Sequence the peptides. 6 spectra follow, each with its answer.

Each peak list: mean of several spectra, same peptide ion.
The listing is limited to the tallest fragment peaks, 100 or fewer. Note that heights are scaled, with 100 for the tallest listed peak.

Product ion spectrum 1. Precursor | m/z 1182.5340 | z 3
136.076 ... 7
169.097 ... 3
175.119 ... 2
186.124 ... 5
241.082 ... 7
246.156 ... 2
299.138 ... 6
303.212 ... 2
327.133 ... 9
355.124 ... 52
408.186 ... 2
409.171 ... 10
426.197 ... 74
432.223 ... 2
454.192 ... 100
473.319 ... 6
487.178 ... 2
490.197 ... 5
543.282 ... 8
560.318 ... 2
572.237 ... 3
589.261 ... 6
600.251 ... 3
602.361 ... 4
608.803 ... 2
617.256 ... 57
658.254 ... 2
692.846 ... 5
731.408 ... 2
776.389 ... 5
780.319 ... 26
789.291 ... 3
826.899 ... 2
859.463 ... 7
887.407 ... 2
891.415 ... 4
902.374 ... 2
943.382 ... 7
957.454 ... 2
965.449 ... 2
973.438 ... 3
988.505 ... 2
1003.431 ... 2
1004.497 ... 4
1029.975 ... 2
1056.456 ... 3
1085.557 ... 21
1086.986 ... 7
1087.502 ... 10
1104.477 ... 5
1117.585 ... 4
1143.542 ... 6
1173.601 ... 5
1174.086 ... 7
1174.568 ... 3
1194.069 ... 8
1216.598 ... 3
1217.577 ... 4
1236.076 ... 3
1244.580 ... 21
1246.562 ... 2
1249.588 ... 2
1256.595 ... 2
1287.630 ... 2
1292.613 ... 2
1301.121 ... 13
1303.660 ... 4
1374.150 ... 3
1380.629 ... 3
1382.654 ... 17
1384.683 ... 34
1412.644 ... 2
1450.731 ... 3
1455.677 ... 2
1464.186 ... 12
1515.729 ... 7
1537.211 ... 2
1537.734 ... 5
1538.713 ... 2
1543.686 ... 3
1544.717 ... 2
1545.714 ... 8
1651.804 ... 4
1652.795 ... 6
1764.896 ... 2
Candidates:
1) Q(-17.03)ENVYYYITTLN(+0.98)EN(+0.98)YHMPAMPEGAEEGIRK | 99%
Explained peaks: b(4) (454.192) | a(4) (426.197) | b(5) (617.256) | b(3) (355.124) | y(13) (1384.683) | b(6) (780.319) | y(10) (1085.557) | a(3) (327.133) | y(10) 2+ (543.282) | b(7) (943.382) | y(8) (859.463) | y(14) (1515.729) | imm Y (136.076) | b(2) (241.082) | y(4) (473.319) | y(15) (1652.795) | a(5) (589.261) | y(13) 2+ (692.846) | internal-YYY (490.197) | y(5) (602.361) | internal-PA (169.097) | y(11) (1216.598) | y(15) 2+ (826.899) | y(6) (731.408) | y(2) (303.212) | y(11) 2+ (608.803) | y(12) (1287.630) | y(9) (988.505)

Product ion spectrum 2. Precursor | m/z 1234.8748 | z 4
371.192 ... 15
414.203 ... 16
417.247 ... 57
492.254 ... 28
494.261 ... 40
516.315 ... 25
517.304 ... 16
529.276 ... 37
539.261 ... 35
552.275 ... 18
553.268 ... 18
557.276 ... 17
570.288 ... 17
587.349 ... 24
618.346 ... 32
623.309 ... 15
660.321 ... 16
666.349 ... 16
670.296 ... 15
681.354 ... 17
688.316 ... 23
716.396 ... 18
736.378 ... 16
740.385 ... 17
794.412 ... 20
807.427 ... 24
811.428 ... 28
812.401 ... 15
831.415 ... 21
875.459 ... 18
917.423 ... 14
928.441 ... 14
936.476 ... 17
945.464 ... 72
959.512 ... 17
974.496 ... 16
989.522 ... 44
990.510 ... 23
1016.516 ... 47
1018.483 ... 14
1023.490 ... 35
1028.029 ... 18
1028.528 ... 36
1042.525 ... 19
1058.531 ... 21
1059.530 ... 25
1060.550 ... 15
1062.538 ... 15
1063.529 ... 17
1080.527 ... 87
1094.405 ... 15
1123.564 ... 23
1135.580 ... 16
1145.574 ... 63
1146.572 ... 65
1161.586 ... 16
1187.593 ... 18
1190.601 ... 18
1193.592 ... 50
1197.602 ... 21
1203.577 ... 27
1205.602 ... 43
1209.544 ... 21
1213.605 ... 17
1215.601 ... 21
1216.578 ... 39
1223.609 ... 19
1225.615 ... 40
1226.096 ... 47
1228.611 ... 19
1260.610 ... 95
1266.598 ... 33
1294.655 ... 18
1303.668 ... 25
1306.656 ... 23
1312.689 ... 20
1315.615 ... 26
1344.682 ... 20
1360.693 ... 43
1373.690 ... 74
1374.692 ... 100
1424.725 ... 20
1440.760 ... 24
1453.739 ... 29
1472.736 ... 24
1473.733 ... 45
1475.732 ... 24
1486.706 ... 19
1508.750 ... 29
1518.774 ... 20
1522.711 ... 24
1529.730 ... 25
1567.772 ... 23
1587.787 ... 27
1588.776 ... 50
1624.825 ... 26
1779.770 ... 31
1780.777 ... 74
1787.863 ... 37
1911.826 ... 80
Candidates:
1) QIQEALQYAN(+0.98)QAQVTKPQIQQTGEDITQDTLFLLGSEALESM(+15.99)IK | 90%
Explained peaks: y(10) (1080.527) | y(11) (1193.592) | y(10)-CH4SO (1016.516) | b(21) 2+ (1205.602) | y(4) (494.261) | b(9)-NH3 (1028.528) | y(9) (1023.490) | y(13) (1453.739) | b(7) (811.428) | y(7) (807.427) | y(12) (1306.656) | b(7)-NH3 (794.412) | b(5)-NH3 (553.268) | b(5)-H2O (552.275) | y(8) (936.476) | y(22) 2+ (1213.605) | y(10)-NH3 (1063.529) | b(5) (570.288) | y(9)-CH4SO (959.512) | b(8) (974.496) | b(6)-NH3 (666.349) | y(6) (736.378) | internal-IQE (371.192) | y(10)-H2O (1062.538) | y(5) (623.309)

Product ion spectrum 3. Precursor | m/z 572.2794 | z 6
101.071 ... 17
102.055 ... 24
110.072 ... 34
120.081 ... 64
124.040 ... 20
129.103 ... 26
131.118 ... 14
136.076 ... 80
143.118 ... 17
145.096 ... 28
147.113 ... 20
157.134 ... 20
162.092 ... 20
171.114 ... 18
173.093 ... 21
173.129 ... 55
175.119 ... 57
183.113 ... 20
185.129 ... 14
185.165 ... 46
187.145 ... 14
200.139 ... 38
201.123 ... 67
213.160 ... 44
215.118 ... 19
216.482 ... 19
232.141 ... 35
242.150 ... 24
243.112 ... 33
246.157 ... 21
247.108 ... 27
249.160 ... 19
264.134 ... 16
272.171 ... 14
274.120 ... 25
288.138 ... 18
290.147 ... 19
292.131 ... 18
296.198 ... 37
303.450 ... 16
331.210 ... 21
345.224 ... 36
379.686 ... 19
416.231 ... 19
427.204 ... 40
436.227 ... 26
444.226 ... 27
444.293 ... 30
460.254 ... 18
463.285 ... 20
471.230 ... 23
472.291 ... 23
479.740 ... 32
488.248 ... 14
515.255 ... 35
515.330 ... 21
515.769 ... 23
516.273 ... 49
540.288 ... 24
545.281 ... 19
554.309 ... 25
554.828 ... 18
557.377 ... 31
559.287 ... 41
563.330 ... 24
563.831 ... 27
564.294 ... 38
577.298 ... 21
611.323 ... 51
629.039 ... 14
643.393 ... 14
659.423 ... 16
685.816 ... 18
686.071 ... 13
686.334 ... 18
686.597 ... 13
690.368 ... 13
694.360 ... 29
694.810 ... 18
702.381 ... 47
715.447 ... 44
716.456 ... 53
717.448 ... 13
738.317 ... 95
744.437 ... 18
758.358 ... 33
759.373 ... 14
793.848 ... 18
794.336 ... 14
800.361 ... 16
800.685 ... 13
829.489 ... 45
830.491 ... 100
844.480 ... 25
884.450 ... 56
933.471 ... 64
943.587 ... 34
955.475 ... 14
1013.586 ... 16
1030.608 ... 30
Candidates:
1) QYITALNIIHYM(+15.99)HDKYSYEASLM(+15.99)ALHDR | 90%
Explained peaks: imm Y (136.076) | y(1) (175.119) | y(5) (611.323) | b(5)-H2O (559.287) | y(3) (427.204) | y(9) 2+ (515.255) | imm H (110.072) | y(6) (758.358) | y(8) 2+ (479.740) | b(9) (1030.608) | y(6)-CH4SO (694.360) | y(7) 2+ (436.227) | b(2)-H2O (274.120) | y(4) (540.288) | imm E (102.055) | y(8)-NH3 2+ (471.230) | b(5) (577.298) | y(6) 2+ (379.686) | y(2) (290.147) | b(2) (292.131) | a(1) (101.071) | y(19) 3+ (800.361) | a(2) (264.134) | b(9)-NH3 (1013.586) | y(6) isotope (759.373) | b(4)-H2O (488.248) | b(6) (690.368) | y(19) 3+ isotope (800.685)

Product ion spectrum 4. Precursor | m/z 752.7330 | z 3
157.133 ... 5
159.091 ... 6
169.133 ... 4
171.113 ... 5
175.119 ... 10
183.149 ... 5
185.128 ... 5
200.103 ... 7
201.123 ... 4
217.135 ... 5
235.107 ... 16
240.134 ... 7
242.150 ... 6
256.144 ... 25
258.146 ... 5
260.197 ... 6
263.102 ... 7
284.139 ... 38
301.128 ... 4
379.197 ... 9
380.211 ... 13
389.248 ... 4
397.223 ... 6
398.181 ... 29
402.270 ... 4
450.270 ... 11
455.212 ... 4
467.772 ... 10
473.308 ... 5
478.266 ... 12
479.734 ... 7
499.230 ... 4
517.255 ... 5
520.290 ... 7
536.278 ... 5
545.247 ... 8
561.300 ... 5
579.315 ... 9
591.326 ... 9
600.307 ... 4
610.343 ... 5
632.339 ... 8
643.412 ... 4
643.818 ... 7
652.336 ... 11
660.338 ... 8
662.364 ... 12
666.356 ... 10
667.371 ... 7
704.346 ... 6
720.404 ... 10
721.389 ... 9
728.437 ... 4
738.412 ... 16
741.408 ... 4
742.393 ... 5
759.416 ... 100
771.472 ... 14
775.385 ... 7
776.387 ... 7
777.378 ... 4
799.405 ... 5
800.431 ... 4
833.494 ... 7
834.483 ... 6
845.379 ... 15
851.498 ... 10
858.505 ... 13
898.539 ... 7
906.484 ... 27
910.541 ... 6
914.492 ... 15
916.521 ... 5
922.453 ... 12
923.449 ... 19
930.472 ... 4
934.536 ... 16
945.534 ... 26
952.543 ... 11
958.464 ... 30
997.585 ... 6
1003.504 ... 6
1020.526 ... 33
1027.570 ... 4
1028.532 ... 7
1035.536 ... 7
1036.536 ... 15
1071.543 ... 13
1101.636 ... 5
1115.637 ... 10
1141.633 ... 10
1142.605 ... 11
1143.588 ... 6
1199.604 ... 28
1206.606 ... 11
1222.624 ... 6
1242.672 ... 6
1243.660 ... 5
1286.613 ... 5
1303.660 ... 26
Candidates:
1) QPIGVTAAITPWN(+0.98)FPAAMITR | 99%
Explained peaks: y(7) (759.416) | y(8) (906.484) | b(8) (738.412) | b(10)-H2O (934.536) | y(7) 2+ (380.211) | y(6) (662.364) | b(5)-NH3 (478.266) | b(10) (952.543) | y(1) (175.119) | b(9) (851.498) | b(8)-H2O (720.404) | b(8)-NH3 (721.389) | b(6)-NH3 (579.315) | y(5) (591.326) | b(4)-NH3 (379.197) | internal-PAA (240.134) | y(11)-H2O 2+ (643.818) | b(7) (667.371) | y(4) (520.290) | imm W (159.091) | y(9)-H2O (1003.504) | y(7)-NH3 (742.393) | internal-GVT (258.146) | y(7)-H2O (741.408) | y(3) (389.248)

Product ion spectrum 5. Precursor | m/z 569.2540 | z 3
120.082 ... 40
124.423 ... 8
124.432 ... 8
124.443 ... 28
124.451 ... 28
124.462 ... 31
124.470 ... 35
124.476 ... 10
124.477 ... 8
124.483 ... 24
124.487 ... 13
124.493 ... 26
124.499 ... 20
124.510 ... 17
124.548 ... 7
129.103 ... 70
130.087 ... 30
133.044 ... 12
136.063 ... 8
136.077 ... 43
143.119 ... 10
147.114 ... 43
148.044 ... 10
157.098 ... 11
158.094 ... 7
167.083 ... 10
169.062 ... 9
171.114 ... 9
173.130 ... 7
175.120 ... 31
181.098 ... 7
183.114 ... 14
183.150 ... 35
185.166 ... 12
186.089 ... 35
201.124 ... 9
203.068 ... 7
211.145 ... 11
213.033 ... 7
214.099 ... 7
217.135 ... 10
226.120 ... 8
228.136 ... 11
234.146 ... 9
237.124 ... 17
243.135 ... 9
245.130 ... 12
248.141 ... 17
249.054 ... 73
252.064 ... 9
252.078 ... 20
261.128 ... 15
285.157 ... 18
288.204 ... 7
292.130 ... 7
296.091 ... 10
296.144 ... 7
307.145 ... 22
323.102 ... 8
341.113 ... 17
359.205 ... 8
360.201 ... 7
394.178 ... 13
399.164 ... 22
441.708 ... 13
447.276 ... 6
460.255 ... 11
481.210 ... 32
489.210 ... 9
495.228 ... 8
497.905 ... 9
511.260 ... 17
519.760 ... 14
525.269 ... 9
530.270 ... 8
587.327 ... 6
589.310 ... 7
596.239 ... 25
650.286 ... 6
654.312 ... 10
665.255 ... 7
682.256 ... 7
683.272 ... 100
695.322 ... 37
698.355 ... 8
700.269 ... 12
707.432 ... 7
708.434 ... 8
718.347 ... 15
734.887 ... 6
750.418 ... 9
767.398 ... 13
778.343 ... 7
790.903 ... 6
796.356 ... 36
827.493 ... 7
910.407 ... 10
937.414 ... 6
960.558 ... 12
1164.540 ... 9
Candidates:
1) QMGNSEVGH(+79.97)VNLGAGR | 90%
Explained peaks: y(13) 2+ (695.322) | y(1) (175.120) | y(4) (360.201) | y(1)-NH3 (158.094) | y(6) (587.327)

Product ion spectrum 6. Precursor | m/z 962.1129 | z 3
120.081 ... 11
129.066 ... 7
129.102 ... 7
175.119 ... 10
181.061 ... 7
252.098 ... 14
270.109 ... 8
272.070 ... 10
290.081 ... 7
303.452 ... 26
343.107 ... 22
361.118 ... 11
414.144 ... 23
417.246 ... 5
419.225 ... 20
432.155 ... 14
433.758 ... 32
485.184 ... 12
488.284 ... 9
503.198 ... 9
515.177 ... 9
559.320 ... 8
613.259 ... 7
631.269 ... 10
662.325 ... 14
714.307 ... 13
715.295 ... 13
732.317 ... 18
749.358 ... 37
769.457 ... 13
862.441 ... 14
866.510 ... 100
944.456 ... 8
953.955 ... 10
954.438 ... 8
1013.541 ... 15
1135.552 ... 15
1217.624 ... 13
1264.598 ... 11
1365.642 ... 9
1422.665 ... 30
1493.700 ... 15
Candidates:
1) QGGSSDVTPNGFSAM(+15.99)NTGFM(+15.99)PPLAAIER | 90%
Explained peaks: y(8) (866.510) | y(8) 2+ (433.758) | b(8) (732.317) | y(9) (1013.541) | b(8)-NH3 (715.295) | b(8)-H2O (714.307) | y(7) (769.457) | imm F (120.081) | b(7) (631.269) | y(1) (175.119) | y(4) (488.284) | b(6)-NH3 (515.177) | y(5) (559.320) | b(7)-H2O (613.259) | y(3) (417.246)

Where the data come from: Biological source: Escherichia coli. The peptide ions were fragmented by HCD.